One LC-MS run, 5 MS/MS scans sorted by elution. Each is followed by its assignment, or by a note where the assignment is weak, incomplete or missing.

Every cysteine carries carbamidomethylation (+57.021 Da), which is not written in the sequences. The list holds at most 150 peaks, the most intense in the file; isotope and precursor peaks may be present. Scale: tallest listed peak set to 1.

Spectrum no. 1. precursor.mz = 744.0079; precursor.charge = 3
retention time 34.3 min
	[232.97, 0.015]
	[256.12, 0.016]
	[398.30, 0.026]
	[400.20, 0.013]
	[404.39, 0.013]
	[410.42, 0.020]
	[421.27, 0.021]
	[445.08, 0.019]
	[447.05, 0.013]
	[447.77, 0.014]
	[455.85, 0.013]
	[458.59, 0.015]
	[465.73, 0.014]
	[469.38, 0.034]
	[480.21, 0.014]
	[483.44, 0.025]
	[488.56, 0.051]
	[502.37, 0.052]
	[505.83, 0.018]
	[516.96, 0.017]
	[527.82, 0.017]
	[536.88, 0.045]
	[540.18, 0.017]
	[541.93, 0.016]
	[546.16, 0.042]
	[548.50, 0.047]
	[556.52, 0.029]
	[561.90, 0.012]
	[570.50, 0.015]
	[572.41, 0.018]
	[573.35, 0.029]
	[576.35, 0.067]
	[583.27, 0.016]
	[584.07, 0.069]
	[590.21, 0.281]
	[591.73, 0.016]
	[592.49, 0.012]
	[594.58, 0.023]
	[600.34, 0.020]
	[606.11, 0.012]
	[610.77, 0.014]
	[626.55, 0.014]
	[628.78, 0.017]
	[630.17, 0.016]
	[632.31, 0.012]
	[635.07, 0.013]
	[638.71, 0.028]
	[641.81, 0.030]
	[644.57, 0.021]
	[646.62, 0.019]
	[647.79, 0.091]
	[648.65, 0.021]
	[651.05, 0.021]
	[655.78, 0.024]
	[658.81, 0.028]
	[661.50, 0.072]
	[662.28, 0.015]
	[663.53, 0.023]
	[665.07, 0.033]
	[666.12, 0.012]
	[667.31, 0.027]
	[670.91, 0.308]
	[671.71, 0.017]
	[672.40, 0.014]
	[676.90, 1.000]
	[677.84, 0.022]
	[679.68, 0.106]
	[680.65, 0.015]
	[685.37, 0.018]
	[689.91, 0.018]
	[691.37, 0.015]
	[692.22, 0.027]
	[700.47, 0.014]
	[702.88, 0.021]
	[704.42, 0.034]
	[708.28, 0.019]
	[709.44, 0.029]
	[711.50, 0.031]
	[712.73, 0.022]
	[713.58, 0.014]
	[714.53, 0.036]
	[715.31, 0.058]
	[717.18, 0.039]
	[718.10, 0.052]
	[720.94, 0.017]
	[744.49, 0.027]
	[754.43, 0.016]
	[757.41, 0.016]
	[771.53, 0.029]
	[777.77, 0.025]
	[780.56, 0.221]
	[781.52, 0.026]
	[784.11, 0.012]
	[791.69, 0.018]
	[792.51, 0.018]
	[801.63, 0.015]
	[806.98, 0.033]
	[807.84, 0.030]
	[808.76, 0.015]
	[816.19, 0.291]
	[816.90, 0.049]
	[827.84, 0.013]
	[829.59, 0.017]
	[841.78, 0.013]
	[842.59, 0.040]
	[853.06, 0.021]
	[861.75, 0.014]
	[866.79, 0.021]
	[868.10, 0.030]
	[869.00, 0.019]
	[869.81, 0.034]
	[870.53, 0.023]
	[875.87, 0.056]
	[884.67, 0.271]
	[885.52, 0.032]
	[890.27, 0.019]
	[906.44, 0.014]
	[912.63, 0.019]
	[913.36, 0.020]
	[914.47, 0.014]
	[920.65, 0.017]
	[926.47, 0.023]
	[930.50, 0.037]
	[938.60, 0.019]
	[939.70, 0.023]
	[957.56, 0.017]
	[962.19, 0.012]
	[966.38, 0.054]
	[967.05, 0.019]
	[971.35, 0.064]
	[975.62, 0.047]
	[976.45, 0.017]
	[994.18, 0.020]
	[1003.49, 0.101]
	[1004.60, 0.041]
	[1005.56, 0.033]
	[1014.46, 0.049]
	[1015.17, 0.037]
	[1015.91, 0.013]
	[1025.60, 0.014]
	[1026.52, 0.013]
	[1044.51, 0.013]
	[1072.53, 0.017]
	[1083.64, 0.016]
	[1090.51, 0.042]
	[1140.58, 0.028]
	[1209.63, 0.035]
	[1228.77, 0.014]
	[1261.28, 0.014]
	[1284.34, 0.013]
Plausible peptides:
1) SDPYHATTGPLSPS[Formyl]KDCGSPK: 0.45
2) SDPYHATTGPLSPSKDCGS[Formyl]PK: 0.25
3) SDPYHATTGPLS[Formyl]PSKDCGSPK: 0.15
Localization is not certain.
Labelled peaks under the best match: {"1003.49": "y9", "1090.51": "y10", "651.05": "y12^2", "679.68": "y13^2", "780.56": "y15^2", "816.19": "y16^2", "884.67": "y17^2", "590.21": "y17^3", "1014.46": "y19^2", "676.90": "y19^3", "930.50": "b9", "1140.58": "b11", "1004.60": "y9 M+1"}

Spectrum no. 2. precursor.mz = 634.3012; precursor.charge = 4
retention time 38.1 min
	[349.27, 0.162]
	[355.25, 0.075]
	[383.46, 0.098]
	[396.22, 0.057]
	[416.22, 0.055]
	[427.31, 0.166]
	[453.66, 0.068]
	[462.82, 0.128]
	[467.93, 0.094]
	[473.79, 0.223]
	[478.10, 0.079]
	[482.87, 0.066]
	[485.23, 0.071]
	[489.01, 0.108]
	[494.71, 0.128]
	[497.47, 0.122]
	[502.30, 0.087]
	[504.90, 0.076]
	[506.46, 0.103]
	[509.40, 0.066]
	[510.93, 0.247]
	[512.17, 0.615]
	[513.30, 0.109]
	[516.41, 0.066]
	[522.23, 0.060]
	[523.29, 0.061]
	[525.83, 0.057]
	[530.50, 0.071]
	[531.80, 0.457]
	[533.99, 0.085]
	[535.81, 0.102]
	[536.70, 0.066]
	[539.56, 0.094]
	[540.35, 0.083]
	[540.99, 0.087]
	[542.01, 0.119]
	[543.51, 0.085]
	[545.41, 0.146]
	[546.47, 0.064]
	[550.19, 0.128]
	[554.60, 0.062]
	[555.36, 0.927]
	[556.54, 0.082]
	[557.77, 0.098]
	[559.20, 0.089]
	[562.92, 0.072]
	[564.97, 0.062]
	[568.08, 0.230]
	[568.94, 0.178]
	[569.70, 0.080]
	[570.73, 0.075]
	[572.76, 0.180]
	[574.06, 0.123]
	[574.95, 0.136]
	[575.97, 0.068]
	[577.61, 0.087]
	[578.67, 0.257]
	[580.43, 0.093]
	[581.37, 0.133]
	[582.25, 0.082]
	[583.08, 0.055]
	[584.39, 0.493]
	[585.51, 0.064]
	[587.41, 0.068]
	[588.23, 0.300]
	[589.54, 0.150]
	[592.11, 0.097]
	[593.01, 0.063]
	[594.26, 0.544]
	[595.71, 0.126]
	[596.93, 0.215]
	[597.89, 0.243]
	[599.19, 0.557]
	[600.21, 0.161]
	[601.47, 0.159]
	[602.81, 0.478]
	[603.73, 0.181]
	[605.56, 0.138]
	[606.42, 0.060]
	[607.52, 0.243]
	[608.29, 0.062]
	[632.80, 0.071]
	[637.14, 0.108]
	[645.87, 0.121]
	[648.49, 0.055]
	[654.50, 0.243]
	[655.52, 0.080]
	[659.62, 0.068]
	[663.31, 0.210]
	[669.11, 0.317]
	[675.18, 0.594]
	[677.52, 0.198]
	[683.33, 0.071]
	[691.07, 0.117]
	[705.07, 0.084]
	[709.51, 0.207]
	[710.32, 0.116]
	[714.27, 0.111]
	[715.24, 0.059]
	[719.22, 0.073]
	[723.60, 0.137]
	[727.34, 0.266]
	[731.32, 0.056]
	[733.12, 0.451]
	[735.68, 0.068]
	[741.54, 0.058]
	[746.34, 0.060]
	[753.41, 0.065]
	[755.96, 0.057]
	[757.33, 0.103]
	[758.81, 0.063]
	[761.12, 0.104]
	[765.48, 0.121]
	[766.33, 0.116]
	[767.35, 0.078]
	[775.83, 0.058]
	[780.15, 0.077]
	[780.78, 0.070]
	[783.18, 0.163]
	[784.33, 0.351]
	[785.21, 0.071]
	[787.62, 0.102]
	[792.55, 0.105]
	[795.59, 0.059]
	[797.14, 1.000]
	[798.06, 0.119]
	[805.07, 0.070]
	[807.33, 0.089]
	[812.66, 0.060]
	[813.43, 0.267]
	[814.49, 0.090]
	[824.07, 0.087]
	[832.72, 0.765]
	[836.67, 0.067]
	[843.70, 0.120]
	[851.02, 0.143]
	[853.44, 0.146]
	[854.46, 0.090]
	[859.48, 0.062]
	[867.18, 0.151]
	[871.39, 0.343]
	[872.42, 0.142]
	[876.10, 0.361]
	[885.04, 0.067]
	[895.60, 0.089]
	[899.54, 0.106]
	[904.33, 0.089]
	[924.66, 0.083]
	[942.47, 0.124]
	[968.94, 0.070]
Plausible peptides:
1) RLLEGEDAHLS[Formyl]SQQASGQSYSSR: 0.45
2) RLLEGEDAHLSS[Formyl]QQASGQSYSSR: 0.45
Localization is not certain.
Labelled peaks under the best match: {"512.17": "y4", "599.19": "y5", "727.34": "y6", "784.33": "y7", "871.39": "y8", "942.47": "y9", "757.33": "y14^2", "813.43": "b7", "669.11": "b12^2", "733.12": "b13^2", "797.14": "b14^2", "531.80": "b14^3", "832.72": "b15^2", "555.36": "b15^3", "876.10": "b16^2", "584.39": "b16^3", "355.25": "a3", "675.18": "y19^3 or b19^3", "513.30": "y4 M+1", "600.21": "y5 M+1", "785.21": "y7 M+1", "814.49": "b7 M+1", "872.42": "y8 M+1"}

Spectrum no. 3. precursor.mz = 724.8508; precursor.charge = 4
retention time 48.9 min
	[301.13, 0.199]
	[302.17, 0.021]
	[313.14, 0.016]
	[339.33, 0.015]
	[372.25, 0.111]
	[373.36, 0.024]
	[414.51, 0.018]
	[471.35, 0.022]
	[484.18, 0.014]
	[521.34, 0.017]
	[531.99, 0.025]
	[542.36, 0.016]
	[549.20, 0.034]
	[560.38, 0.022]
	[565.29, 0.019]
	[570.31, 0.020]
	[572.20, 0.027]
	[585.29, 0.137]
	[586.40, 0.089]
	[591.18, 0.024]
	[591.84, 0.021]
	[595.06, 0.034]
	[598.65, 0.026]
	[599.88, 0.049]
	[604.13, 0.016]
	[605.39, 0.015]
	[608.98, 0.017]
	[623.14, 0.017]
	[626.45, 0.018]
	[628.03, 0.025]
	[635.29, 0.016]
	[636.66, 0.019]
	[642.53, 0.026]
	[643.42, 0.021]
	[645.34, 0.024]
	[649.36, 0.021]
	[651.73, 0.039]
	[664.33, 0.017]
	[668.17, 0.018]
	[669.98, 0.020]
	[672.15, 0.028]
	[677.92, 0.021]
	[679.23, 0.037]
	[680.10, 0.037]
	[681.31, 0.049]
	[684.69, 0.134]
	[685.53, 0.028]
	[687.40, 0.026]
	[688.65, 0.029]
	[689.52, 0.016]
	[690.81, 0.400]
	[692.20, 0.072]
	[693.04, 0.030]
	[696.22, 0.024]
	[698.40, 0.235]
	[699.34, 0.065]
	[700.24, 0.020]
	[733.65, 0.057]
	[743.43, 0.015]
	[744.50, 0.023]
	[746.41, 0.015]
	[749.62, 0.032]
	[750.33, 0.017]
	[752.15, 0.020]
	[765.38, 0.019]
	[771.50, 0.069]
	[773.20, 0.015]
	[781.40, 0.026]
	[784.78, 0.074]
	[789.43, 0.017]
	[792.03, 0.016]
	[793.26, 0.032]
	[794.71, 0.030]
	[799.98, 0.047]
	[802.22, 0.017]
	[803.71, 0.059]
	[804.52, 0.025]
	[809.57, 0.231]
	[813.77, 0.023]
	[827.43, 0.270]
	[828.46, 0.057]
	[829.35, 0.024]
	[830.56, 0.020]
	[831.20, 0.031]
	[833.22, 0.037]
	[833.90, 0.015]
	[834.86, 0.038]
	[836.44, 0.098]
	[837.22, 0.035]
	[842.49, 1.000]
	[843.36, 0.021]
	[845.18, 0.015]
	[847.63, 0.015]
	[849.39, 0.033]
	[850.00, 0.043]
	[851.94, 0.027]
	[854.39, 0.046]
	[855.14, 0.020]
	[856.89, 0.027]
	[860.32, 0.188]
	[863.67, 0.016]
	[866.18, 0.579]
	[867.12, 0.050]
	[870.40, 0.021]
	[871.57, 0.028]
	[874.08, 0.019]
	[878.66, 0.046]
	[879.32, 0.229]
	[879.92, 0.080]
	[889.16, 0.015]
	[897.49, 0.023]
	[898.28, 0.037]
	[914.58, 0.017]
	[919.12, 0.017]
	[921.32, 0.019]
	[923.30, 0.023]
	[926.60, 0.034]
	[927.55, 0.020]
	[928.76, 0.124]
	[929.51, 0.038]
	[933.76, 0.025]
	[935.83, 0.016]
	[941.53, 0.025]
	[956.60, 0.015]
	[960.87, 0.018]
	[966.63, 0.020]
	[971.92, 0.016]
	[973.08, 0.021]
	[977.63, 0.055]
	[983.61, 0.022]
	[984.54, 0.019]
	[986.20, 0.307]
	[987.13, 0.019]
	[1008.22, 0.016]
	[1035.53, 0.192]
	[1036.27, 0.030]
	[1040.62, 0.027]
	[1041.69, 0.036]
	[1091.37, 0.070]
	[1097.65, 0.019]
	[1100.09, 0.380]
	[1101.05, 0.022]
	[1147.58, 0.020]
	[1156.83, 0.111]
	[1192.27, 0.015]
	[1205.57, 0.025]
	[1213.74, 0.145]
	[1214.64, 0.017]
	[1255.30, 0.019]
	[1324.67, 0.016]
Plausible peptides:
1) NHKEEMSQLTGQN[Deamidated]SGDVNVEINVAPGK: 0.70
2) NHKEEMSQLTGQ[Deamidated]NSGDVNVEINVAPGK: 0.15
Localization is not certain.
Labelled peaks under the best match: {"301.13": "y3", "372.25": "y4", "471.35": "y5", "585.29": "y6", "698.40": "y7", "827.43": "y8", "926.60": "y9", "1040.62": "y10", "850.00": "y17^2", "879.32": "b16^2", "986.20": "b18^2", "1035.53": "b19^2", "1100.09": "b20^2", "1156.83": "b21^2", "1213.74": "b22^2", "842.49": "b23^3", "866.18": "b24^3", "690.81": "b19^3 or y14-H2O^2", "809.57": "b22^3 or y8-H2O", "373.36": "y4 M+1", "699.34": "y7 M+1", "828.46": "y8 M+1", "927.55": "y9 M+1"}

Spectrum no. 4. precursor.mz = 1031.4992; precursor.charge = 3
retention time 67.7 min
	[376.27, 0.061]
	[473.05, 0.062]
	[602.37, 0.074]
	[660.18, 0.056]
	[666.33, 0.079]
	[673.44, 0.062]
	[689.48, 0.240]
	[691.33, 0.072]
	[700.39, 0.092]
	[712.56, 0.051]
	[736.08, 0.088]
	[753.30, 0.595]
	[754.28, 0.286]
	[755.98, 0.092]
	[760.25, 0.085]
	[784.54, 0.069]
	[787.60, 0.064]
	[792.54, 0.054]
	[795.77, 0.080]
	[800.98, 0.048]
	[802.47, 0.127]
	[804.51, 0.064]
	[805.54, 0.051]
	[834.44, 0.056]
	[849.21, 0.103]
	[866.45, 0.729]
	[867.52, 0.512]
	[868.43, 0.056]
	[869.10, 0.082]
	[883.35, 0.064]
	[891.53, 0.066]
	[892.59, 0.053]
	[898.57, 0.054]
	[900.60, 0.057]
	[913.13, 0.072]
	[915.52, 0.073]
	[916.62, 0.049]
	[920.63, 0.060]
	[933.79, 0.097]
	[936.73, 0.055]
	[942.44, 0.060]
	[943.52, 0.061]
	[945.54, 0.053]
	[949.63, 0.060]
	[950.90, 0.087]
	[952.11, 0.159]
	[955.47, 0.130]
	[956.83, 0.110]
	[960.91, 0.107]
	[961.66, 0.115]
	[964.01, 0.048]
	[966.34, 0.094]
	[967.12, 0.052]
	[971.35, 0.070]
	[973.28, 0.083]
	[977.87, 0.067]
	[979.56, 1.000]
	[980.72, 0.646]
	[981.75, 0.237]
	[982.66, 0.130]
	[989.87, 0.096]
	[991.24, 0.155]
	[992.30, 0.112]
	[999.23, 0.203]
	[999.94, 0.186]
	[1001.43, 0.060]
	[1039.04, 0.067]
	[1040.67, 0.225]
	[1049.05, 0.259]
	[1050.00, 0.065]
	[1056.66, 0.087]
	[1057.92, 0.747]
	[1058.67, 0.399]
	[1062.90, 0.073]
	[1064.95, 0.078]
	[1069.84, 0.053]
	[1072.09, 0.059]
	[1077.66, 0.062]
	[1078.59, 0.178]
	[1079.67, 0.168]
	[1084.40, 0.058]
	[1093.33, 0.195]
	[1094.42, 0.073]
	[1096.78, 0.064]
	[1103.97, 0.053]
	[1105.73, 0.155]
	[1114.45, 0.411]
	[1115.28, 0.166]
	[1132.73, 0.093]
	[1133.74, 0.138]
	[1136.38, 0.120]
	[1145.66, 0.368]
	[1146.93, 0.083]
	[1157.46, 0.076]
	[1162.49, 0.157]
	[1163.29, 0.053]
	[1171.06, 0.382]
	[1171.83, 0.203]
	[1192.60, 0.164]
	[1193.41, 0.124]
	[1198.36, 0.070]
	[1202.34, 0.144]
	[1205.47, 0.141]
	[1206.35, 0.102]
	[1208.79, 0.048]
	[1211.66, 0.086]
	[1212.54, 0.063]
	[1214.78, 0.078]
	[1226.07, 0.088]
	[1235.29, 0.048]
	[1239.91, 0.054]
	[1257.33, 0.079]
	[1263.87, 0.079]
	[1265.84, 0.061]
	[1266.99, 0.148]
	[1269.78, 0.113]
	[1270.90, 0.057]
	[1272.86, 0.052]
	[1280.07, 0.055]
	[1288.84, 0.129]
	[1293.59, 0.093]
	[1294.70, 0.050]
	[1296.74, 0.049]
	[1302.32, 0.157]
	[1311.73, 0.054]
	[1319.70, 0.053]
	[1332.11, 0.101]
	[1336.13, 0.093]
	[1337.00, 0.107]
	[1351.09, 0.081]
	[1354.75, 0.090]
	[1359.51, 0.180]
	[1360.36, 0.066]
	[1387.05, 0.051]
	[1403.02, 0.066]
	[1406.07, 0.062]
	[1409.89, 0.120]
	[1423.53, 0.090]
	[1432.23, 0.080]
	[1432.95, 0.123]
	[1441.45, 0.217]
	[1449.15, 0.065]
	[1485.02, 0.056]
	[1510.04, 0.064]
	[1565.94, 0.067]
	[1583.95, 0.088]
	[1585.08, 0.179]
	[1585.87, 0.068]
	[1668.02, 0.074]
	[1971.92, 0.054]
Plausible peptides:
1) VLYDAEISQIHQSVTDTNVILSM[Oxidation]DNS[Formyl]R: 0.70
2) VLYDAEISQIHQSVTDTNVILS[Formyl]M[Oxidation]DNSR: 0.15
Localization is not certain.
Labelled peaks under the best match: {"666.33": "y5", "753.30": "y6", "866.45": "y7", "979.56": "y8", "1078.59": "y9", "1192.60": "y10", "1293.59": "y11", "1359.51": "y24^2", "376.27": "b3", "691.33": "b6", "804.51": "b7", "891.53": "b8", "1132.73": "b10", "1269.78": "b11", "1583.95": "b14", "792.54": "b14^2", "950.90": "b17^2", "1057.92": "b19^2", "1114.45": "b20^2", "1171.06": "b21^2", "673.44": "b6-H2O", "754.28": "y6 M+1", "867.52": "y7 M+1", "980.72": "y8 M+1", "1193.41": "y10 M+1", "1270.90": "b11 M+1", "1294.70": "y11 M+1"}

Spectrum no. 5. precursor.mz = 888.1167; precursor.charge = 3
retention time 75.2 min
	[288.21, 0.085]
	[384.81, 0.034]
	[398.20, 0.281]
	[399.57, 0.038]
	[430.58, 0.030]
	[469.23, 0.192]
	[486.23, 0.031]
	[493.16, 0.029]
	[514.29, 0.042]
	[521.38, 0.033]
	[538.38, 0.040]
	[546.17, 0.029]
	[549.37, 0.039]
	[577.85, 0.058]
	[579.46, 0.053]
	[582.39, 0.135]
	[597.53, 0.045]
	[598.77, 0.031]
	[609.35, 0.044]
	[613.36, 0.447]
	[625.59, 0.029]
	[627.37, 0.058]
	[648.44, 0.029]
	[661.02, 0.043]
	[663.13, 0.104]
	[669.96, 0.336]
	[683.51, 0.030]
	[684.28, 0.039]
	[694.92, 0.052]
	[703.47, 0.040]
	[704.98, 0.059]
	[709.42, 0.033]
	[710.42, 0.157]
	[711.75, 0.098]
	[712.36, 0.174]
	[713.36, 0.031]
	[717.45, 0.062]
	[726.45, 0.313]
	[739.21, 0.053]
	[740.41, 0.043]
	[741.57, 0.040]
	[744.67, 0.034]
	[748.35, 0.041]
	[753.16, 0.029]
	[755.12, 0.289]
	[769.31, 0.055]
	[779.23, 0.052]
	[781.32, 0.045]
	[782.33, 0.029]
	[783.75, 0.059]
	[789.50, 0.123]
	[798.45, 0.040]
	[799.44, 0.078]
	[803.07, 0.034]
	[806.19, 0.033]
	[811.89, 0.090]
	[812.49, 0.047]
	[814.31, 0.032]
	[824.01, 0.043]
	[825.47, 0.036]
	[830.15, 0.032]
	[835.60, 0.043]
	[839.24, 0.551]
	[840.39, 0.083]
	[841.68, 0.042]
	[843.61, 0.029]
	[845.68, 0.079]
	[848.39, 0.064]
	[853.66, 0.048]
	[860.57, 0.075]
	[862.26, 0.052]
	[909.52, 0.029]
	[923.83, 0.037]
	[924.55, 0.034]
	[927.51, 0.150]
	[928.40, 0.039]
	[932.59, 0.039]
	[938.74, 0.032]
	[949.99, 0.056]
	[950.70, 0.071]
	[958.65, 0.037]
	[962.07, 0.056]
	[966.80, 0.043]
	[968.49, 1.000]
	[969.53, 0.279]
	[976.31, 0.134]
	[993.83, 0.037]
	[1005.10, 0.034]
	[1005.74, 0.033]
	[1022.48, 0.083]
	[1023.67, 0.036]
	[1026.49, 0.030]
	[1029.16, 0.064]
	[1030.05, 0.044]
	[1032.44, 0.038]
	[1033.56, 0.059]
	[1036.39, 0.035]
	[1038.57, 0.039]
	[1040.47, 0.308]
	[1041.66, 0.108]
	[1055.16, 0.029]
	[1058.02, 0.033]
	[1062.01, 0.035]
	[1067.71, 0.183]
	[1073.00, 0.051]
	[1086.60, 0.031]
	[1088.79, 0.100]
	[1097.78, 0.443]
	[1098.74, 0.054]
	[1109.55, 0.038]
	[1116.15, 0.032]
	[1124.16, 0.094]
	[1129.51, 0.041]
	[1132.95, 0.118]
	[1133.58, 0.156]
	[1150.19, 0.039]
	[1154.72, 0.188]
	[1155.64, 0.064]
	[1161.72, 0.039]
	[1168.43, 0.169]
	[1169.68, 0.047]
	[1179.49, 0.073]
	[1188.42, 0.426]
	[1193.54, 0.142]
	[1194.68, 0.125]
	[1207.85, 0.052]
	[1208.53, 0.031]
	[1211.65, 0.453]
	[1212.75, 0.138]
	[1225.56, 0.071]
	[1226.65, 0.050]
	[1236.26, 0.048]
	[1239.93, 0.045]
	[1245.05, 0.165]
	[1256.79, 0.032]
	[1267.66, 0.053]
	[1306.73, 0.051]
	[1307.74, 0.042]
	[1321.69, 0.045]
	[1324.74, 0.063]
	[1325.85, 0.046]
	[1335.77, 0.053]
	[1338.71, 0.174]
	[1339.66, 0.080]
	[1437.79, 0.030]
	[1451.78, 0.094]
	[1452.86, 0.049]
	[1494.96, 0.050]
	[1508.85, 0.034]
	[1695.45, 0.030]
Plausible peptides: none found

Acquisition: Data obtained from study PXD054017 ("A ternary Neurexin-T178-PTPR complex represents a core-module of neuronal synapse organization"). The study's record names Mus musculus and Rattus norvegicus. Recorded for this sample: material: brain membrane fraction; treatment: affinity purification with anti-XKR6; method: Orbitrap Elite, CID top10. Proteins were digested with trypsin. MS2 resolution: low (0.5 m/z tolerance).